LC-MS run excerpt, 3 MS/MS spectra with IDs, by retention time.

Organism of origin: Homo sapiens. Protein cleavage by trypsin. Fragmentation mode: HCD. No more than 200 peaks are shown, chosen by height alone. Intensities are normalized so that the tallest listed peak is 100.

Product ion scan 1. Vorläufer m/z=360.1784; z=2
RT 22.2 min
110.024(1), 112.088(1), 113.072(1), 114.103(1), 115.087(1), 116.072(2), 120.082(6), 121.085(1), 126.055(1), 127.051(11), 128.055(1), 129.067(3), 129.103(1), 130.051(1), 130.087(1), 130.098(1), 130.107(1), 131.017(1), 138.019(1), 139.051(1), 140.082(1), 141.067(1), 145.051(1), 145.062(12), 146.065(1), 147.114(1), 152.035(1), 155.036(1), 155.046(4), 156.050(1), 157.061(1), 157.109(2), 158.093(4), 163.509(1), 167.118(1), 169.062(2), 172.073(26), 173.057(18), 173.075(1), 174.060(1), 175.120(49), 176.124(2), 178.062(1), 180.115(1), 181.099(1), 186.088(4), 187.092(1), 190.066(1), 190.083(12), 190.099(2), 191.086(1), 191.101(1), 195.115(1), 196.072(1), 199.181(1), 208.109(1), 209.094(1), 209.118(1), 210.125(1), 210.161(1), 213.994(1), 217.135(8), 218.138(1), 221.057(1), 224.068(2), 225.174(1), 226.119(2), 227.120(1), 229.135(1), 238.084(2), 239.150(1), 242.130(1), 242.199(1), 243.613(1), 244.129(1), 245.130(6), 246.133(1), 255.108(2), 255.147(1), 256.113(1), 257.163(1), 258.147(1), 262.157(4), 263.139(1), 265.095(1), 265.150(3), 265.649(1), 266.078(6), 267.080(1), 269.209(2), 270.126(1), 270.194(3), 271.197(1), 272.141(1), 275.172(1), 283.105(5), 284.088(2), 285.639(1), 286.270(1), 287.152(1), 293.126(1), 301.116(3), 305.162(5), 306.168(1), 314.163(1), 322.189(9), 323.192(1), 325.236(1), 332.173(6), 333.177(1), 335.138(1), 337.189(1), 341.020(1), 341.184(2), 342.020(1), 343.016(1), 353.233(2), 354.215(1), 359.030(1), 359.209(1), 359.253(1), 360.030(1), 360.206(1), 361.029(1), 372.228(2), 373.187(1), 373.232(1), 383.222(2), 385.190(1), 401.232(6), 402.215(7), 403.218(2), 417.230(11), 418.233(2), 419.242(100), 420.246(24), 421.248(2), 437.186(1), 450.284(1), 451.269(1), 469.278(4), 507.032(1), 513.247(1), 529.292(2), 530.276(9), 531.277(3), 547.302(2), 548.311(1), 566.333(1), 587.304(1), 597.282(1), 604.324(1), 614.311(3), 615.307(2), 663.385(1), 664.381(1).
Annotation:
112.088  imm R-NH3
120.082  imm F
121.085  imm F isotope
145.062  a2
146.065  a2 isotope
155.046  b2-H2O
156.050  b2-H2O isotope
157.109  y1-H2O
158.093  y1-NH3
173.057  b2
174.060  b2 isotope
175.120  y1
176.124  y1 isotope
186.088  internal GQ
187.092  internal GQ isotope
217.135  internal PF-CO
218.138  internal PF-CO isotope
226.119  internal QP
245.130  internal PF
246.133  internal PF isotope
283.105  b3-H2O
284.088  b3-NH3
301.116  b3
305.162  y2-NH3
306.168  y2-NH3 isotope
322.189  y2
323.192  y2 isotope
373.187  internal QPF
401.232  y3-H2O
402.215  y3-NH3
403.218  y3-NH3 isotope
419.242  y3
420.246  y3 isotope
421.248  y3 2nd isotope
529.292  y4-H2O
530.276  y4-NH3
531.277  y4-NH3 isotope
547.302  y4
548.311  y4 isotope
604.324  y5
What it could be: {"DGQPFR": "probable"}
Modifications: none; Source protein: Beta-galactosidase (GLB1, P16278); Taxon: Homo sapiens; Stretches of unproven order: none

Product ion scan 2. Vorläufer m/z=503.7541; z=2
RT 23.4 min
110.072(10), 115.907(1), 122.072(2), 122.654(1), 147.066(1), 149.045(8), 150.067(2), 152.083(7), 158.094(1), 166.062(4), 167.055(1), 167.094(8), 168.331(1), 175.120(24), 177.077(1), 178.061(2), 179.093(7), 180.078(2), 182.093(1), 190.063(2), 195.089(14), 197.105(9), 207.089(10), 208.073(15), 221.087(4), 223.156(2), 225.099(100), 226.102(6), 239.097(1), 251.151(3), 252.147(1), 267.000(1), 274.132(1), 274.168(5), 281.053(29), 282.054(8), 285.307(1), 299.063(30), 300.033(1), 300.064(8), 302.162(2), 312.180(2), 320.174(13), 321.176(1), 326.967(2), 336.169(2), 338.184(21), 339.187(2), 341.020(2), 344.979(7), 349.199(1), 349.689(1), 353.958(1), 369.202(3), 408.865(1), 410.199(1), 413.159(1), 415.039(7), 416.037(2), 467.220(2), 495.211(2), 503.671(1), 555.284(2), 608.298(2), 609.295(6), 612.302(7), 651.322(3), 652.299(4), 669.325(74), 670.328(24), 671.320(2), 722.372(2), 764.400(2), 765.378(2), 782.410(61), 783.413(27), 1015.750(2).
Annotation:
110.072  imm H
158.094  y1-NH3
167.094  internal GH-CO
175.120  y1
195.089  internal GH
197.105  a2
207.089  b2-H2O
223.156  internal HL-CO
225.099  b2
226.102  b2 isotope
251.151  internal HL
312.180  y2
320.174  b3-H2O
321.176  b3-H2O isotope
338.184  b3
339.187  b3 isotope
369.202  y3
555.284  y4
612.302  y5
652.299  y6-NH3
669.325  y6
670.328  y6 isotope
765.378  y7-NH3
782.410  y7
783.413  y7 isotope
What it could be: {"SHLGGWGHR": "secure"}
Modifications: none; Source protein: Beta-galactosidase (GLB1, P16278); Taxon: Homo sapiens; Stretches of unproven order: S1-H2

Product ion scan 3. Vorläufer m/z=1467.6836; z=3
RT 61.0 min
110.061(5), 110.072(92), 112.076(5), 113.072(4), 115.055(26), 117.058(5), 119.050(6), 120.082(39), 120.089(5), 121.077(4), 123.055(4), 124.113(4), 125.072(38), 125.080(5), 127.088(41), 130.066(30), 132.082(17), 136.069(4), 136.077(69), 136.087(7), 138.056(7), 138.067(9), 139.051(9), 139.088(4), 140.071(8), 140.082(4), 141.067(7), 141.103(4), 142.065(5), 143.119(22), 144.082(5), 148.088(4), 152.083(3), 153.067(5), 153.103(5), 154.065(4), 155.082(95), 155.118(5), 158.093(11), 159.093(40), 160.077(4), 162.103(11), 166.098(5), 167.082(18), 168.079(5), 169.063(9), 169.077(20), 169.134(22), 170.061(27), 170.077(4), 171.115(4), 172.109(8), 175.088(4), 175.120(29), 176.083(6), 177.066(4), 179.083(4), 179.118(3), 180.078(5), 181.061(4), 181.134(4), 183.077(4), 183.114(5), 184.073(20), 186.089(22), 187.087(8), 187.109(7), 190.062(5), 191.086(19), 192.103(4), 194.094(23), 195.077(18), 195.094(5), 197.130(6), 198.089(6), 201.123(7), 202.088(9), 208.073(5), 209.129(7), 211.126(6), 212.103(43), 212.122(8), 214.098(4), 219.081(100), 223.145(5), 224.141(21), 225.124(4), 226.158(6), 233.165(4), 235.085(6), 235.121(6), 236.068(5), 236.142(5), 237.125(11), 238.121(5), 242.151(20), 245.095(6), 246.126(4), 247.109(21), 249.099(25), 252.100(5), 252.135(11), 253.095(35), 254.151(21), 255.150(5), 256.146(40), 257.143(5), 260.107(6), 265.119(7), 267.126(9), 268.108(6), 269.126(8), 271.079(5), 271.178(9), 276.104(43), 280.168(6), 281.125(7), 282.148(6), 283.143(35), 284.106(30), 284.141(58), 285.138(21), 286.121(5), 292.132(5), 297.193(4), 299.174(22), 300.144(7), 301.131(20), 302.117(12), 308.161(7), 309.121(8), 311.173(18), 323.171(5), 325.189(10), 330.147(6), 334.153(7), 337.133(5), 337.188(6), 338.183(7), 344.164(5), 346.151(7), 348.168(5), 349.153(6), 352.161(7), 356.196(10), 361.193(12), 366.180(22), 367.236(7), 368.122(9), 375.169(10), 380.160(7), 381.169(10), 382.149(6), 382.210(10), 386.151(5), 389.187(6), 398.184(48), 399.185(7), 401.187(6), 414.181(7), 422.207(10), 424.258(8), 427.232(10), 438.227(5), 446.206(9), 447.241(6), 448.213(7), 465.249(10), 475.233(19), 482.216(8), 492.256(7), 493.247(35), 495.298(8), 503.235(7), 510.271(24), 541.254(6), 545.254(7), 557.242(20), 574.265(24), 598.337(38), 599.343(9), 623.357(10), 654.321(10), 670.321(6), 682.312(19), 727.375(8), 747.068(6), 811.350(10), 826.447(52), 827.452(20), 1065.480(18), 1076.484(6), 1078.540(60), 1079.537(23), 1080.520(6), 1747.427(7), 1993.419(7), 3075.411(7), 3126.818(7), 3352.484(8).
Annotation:
110.072  imm H
120.082  imm F
136.077  imm Y
155.082  b2-CH4SO
158.093  y1-NH3
159.093  imm W
175.120  y1
191.086  a2
212.103  b3-CH4SO
219.081  b2
242.151  internal AGL
271.178  y2-NH3
276.104  b3
283.143  internal PGQ
299.174  internal LNA
325.189  b4-CH4SO
349.153  internal GQY
352.161  internal HDV
356.196  internal AGLN
361.193  a4
368.122  internal DHD
389.187  b4
398.184  internal PWN
399.185  internal PWN isotope
414.181  internal FHE
427.232  internal NAIQ
446.206  internal PGQY
475.233  a5
503.235  b5
510.271  b6-CH4SO
545.254  internal PWNF
557.242  b6-NH3
574.265  b6
598.337  y4
599.343  y4 isotope
623.357  b7-CH4SO
670.321  b7-NH3
682.312  internal PWNFH
727.375  y5
811.350  internal PWNFHE
826.447  y6
827.452  y6 isotope
1065.480  y17++
1078.540  y8
1079.537  y8 isotope
What it could be: {"M(+15.99)AGLNAIQTYVPWNFHEPWPGQYQFSEDHDVEYFLR": "probable"}
Modifications: oxidation on M1; Source protein: Beta-galactosidase (GLB1, P16278); Taxon: Homo sapiens; Stretches of unproven order: M1-A2, I7-W19, P20-D28, H29-D30, Y33-L35